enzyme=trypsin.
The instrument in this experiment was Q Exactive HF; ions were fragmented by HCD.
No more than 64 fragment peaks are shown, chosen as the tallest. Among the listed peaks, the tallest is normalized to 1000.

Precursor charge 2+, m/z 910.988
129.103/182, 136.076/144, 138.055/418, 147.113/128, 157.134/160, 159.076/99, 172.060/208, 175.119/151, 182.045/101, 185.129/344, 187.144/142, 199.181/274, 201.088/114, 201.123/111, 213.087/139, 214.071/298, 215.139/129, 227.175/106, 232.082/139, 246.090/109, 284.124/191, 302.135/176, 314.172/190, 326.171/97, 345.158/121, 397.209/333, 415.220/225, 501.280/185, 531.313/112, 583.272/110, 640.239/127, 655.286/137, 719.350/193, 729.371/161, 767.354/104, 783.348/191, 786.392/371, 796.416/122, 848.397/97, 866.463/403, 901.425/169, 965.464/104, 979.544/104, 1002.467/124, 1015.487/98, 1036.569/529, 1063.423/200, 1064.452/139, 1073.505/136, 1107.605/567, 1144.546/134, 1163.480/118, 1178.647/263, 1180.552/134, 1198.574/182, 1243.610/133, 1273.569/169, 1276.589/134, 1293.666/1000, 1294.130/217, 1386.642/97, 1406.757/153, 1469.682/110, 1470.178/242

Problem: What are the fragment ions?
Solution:
147.113: y1 +K
531.313: y5
866.463: y8 +STF
979.544: y9 +I
1036.569: y10 +G
1107.605: y11 +A
1178.647: y12 +A
1293.666: y13 +N(+0.98)
1406.757: y14 +L
185.129: b2 +IA
314.172: b3 +E
415.220: b4 +T
129.103: y1-H2O
201.123: y2-NH3
397.209: b4-H2O
157.134: a2
284.124: int(AET-H2O)
302.135: int(AET)

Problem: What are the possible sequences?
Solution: IAETLN(+0.98)AAGISTFAELAK 99%

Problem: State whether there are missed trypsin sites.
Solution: Missed cleavages: none.

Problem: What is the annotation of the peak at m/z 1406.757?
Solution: Ion y14 is the peak at m/z 1406.757: the last 14 residues (LNAAGISTFAELAK), charge 1+.

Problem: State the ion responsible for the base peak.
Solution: m/z 1293.666 is assigned as y13, that is, the last 13 residues (NAAGISTFAELAK), charge 1+.